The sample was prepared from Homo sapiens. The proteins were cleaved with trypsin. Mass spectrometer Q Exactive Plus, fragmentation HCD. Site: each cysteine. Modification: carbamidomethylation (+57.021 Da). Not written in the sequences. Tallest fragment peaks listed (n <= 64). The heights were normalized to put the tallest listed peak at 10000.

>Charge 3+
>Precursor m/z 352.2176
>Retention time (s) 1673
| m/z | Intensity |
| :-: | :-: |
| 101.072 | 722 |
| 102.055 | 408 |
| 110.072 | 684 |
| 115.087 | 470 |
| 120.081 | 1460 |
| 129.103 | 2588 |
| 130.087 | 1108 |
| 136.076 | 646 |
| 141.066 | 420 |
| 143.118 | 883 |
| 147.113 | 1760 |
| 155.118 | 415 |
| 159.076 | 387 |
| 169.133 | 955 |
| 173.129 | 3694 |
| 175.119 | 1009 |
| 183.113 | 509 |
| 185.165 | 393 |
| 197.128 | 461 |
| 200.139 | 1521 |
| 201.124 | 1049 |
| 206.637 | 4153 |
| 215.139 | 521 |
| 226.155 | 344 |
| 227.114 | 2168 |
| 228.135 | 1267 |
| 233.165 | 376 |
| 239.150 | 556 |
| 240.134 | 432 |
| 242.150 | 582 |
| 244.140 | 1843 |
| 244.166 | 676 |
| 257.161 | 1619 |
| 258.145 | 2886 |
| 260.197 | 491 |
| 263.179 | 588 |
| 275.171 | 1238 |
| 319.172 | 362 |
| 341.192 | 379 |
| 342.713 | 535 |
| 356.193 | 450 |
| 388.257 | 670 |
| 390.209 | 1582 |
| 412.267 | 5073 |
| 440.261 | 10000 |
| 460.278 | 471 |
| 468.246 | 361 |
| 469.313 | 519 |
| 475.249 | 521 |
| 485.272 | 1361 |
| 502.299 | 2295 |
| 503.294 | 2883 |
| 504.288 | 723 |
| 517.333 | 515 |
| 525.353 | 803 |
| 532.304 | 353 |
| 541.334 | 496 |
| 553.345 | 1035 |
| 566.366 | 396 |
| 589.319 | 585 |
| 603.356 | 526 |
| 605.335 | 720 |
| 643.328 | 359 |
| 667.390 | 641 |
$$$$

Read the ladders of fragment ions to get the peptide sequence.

The uncharged mass of the precursor at m/z 352.2176 (3+) is 1053.631 Da.

y ladder, starting at 19.018 for water plus a proton, read from the C-terminus:
y1 147.113: +128.095 = K
y2 275.171: +128.058 = Q
y3 388.257: +113.086 = L/I
y4 502.299: +114.042 = N
Subtracting the last y ion from MH+: 552.34 = a gap, not read here

b ions read from the N-terminal end; the starting point is a proton (1.007):
b2 244.140: +243.133 = a gap (could be D + K, or R + S, in either order)
b3 341.192: +97.052 = P
b4 440.261: +99.069 = V
b5 553.345: +113.084 = L/I
b6 667.390: +114.045 = N
MH+ - H2O - last b ion: 369.24 = a gap, not read here

The steps fix {243.133}PVLNLQK, where a mass stands for residues that they leave open. L = Leu or Ile.

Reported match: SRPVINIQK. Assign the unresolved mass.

SR weighs 243.133, for the gap of 243.133.
The peptide's calculated mass is 1053.629 Da.

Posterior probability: 99%
Explained peaks: 101.072 immonium Q | 129.103 y_1-H2O | 130.087 y_1-NH3 | 147.113 y_1 | 227.114 b_2-NH3 | 244.140 b_2 | 257.161 y_2-H2O | 258.145 y_2-NH3 | 275.171 y_2 | 341.192 b_3 | 356.193 int NIQ | 388.257 y_3 | 412.267 a_4 | 440.261 b_4 | 485.272 y_4-NH3 | 502.299 y_4 | 525.353 a_5 | 553.345 b_5 | 667.390 b_6